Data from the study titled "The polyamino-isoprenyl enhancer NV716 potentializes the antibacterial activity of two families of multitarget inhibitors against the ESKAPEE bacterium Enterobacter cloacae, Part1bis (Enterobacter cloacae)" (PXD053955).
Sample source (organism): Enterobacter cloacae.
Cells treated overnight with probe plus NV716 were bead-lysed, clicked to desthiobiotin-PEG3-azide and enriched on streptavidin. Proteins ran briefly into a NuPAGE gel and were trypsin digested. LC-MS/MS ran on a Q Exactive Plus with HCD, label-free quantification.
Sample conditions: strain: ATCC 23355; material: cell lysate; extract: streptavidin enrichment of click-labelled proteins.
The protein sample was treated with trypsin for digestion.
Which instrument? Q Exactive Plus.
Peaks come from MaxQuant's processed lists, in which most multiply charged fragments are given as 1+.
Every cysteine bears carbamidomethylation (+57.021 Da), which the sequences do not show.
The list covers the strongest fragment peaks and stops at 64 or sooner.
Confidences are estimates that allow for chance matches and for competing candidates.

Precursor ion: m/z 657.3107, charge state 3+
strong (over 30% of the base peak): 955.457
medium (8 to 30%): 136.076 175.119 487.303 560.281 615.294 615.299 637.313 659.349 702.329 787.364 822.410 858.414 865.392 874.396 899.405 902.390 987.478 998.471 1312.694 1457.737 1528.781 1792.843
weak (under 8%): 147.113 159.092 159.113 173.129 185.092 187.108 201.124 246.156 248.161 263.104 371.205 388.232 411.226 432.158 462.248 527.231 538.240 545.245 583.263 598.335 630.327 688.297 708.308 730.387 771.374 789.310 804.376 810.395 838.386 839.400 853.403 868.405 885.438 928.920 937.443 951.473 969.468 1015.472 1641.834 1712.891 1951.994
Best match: ISVM[Oxidation]GHGM[Oxidation]GIPSCSIYTK
Certainty: confident
Lower-ranked matches: nothing close
Chemical formula: C83H136N22O27S3; Error: -0.2 ppm; Bond coverage: 9 of 17; Precursor neutral mass: 1968.910 Da; Residues whose order the peaks leave open: V3-G9, C13-I15
Interpreted peaks: 955.457: y8+, 902.390: b9+, 987.478: a10+, 874.396: a9+, 136.076: immonium Y, 858.414: y7+, 1792.843: y17-CH4SO+, 928.920: y17++, 173.129: a2+, 201.124: b2+, 1015.472: b10+, 838.386: b9-CH4SO+, 411.226: y3+, 937.443: y8-H2O+, 951.473: b10-CH4SO+, 248.161: y2+, 771.374: y6+, 545.245: int. PSCSI, 708.308: int. PSCSIY, 432.158: int. PSCS, 147.113: y1+